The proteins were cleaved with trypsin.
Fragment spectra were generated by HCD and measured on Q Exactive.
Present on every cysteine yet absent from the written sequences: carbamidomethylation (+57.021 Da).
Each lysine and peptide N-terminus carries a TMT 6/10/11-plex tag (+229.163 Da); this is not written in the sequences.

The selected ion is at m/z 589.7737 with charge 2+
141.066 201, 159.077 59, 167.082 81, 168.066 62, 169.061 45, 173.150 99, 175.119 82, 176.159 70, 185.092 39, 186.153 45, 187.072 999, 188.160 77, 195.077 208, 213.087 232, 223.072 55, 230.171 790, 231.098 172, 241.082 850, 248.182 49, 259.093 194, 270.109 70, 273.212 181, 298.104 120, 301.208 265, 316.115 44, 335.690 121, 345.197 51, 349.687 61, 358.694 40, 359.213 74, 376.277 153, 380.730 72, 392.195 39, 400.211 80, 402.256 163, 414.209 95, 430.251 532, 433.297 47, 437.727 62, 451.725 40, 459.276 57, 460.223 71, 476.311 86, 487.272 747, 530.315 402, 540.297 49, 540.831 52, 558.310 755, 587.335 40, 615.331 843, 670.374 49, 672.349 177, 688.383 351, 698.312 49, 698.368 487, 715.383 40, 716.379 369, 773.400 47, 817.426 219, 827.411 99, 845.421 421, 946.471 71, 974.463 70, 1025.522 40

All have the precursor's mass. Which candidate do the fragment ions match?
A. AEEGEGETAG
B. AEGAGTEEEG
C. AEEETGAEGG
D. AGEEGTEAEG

Pick B, AEGAGTEEEG. Matched b and y ions by option: 2 for A, 8 for B, 2 for C and 3 for D.

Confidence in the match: 0.99
Labelled peaks: 301.208 [b1], 430.251 [b2], 487.272 [b3], 558.310 [b4], 615.331 [b5], 716.379 [b6], 845.421 [b7], 974.463 [b8], 187.072 [y2-H2O], 316.115 [y3-H2O], 540.297 [b4-H2O], 698.368 [b6-H2O], 827.411 [b7-H2O], 273.212 [a1], 402.256 [a2], 459.276 [a3], 530.315 [a4], 587.335 [a5], 688.383 [a6], 817.426 [a7], 946.471 [a8], 141.066 [GT-H2O internal], 159.077 [GT internal], 213.087 [TE-H2O internal], 231.098 [TE internal], 241.082 [EE-H2O internal], 259.093 [EE internal], 230.171 [intact tag]